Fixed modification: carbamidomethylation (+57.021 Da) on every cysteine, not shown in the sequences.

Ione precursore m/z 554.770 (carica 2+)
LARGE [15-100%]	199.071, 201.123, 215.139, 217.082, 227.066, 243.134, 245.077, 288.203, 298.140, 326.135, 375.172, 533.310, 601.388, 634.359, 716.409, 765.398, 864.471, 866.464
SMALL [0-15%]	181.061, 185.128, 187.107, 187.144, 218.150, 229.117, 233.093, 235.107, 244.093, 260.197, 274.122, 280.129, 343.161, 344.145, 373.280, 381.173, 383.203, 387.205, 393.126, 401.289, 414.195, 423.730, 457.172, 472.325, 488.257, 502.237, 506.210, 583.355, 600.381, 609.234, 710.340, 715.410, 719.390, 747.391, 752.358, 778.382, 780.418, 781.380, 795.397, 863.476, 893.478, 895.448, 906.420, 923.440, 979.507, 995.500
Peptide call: EDVMTCLIK (firm)
Explained intensity: 53%; Cleavages seen: 6 of 8; Protein: 4'-phosphopantetheine phosphatase (PANK4, Q9NVE7); Protein's organism: Homo sapiens
Matched peaks:
mz,ion
217.082,a2
227.066,b2-H2O
233.093,internal MT
245.077,b2
260.197,y2
274.122,internal CL
326.135,b3-H2O
344.145,b3
373.280,y3
375.172,internal TCL
383.203,y6 2+
387.205,internal CLI
393.126,internal MTC
423.730,y7-H2O 2+
457.172,b4-H2O
488.257,internal TCLI
506.210,internal MTCL
533.310,y4
634.359,y5
747.391,y6-H2O
765.398,y6
864.471,y7

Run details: Species of origin: Homo sapiens. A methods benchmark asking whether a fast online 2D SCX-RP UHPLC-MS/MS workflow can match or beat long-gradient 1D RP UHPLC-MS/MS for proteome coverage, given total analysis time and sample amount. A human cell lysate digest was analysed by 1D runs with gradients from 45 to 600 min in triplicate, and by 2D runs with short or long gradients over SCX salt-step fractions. Sample details: run type: fraction series; material: cell lysate tryptic digest; method: 2D SCX-RP UHPLC-MS/MS, long gradients; fraction: SCX 10 mM salt step. The protein sample was treated with trypsin for digestion. Fragmented by HCD.